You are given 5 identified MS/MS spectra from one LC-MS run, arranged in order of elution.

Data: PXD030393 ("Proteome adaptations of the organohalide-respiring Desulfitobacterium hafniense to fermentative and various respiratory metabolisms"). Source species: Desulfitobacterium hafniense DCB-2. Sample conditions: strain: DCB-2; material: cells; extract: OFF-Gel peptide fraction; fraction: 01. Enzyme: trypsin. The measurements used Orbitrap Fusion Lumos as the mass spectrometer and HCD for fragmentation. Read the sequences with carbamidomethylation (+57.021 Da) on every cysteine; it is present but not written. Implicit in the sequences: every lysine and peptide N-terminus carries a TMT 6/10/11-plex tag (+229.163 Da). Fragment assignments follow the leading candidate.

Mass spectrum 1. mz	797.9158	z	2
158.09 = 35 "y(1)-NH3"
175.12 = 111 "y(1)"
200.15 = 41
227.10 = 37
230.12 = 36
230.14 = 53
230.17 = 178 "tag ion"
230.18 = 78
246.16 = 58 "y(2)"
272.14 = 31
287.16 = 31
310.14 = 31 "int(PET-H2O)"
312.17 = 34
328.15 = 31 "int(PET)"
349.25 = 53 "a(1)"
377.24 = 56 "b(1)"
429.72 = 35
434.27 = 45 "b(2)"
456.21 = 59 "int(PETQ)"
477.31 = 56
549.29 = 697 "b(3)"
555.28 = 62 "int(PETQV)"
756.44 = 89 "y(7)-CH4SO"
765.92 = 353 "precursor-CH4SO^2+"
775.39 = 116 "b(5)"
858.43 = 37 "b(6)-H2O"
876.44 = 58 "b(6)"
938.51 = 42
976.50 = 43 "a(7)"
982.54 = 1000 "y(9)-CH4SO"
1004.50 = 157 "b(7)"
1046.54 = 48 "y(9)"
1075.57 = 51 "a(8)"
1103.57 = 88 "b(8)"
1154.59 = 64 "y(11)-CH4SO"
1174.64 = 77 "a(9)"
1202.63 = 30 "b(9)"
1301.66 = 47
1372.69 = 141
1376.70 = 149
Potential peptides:
  FGDPETQVVM(ox)AR - secure, 99%
Molecular formula: C66[13C]4H112N17[15N]O22S; Calculated mass: 1593.8024 Da; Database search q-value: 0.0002; Taxon: Desulfitobacterium hafniense; Order not fixed by the main ion series: P4-E5

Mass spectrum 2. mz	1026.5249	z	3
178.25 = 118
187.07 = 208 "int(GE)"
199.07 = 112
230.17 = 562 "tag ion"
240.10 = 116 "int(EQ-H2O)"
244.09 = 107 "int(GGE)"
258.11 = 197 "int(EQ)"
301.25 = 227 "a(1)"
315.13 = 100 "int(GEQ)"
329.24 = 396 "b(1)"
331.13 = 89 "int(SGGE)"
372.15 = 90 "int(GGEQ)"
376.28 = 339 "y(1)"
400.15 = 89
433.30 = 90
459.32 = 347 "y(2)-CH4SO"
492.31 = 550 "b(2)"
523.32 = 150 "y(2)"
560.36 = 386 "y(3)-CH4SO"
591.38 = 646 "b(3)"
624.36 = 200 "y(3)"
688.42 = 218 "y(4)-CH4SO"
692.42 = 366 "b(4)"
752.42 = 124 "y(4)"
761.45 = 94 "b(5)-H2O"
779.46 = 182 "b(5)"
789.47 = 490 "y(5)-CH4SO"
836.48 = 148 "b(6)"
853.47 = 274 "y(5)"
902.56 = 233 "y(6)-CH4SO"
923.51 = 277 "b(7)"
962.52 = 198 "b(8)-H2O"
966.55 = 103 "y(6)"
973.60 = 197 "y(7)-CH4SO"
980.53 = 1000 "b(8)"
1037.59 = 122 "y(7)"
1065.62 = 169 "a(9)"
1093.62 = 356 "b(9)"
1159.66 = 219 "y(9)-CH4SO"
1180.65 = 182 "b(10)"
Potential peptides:
  VYVTSGSGISSGGEQSEGEALTQTM(ox)K - secure, 99%
Molecular formula: C123[13C]8H215N31[15N]2O49S; Calculated mass: 3076.5276 Da; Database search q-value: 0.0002; Taxon: Desulfitobacterium hafniense; Order not fixed by the main ion series: S11-E19

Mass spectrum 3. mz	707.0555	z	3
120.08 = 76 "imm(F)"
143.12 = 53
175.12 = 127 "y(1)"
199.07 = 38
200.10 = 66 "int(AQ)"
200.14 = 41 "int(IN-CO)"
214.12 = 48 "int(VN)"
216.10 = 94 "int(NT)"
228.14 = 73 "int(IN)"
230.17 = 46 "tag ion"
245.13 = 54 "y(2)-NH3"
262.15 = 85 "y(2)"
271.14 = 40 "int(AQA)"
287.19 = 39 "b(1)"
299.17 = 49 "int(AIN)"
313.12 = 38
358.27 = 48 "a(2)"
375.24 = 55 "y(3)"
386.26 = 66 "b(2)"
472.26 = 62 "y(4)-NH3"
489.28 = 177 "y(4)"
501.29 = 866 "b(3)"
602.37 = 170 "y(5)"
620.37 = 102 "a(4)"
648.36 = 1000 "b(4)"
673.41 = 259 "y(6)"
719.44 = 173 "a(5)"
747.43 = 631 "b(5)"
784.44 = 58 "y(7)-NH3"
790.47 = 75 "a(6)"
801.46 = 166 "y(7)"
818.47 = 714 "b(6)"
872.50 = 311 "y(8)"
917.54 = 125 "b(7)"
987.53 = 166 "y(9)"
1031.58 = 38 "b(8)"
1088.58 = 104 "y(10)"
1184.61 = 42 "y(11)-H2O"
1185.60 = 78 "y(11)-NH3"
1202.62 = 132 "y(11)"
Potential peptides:
  GVDFVAVNTDAQAINLSR - secure, 99%
Molecular formula: C89[13C]4H152N25[15N]O30; Calculated mass: 2118.1272 Da; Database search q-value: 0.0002; Taxon: Desulfitobacterium hafniense; Order not fixed by the main ion series: none

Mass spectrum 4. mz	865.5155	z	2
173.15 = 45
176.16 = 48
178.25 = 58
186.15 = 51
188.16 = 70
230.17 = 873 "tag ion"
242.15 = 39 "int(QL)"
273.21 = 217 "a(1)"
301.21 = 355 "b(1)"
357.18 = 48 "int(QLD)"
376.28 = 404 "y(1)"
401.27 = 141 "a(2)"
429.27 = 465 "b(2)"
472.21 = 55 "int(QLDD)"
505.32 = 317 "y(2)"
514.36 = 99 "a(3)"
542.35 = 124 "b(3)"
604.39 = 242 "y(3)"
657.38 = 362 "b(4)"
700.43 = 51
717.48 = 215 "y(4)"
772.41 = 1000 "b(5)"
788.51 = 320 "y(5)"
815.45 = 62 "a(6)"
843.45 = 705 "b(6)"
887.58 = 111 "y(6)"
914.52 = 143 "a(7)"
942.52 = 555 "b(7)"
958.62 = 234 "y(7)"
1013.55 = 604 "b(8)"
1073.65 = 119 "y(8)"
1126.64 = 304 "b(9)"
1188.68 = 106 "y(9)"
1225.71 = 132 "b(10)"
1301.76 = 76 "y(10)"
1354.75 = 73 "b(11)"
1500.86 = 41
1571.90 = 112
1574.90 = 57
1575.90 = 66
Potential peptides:
  AQLDDAVALVEK - secure, 99%
Molecular formula: C71[13C]8H134N16[15N]2O24; Calculated mass: 1729.0027 Da; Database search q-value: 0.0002; Taxon: Desulfitobacterium hafniense; Order not fixed by the main ion series: none

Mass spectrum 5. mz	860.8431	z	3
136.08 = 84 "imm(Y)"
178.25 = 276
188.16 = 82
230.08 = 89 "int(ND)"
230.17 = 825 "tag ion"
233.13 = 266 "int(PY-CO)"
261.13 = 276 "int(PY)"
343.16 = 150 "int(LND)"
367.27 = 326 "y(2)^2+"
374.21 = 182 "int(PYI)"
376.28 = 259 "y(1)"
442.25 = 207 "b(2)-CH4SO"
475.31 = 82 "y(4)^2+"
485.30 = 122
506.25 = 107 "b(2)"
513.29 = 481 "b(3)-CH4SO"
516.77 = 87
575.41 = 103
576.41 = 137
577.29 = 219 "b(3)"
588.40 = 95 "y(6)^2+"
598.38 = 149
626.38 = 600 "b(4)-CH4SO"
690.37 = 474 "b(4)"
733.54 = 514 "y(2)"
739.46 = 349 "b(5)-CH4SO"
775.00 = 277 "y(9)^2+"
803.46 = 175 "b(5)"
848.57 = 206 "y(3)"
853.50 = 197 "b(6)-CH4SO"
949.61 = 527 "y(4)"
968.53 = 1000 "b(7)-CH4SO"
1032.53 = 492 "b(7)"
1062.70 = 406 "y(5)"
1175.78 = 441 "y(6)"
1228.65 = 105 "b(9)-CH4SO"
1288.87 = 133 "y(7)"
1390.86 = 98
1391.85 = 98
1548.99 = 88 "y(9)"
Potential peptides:
  M(ox)EAILNDPYILITDKK - secure, 99%
Molecular formula: C109[13C]12H201N22[15N]3O33S; Calculated mass: 2579.4853 Da; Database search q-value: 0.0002; Taxon: Desulfitobacterium hafniense; Order not fixed by the main ion series: M1-E2, N6-D7, P8-Y9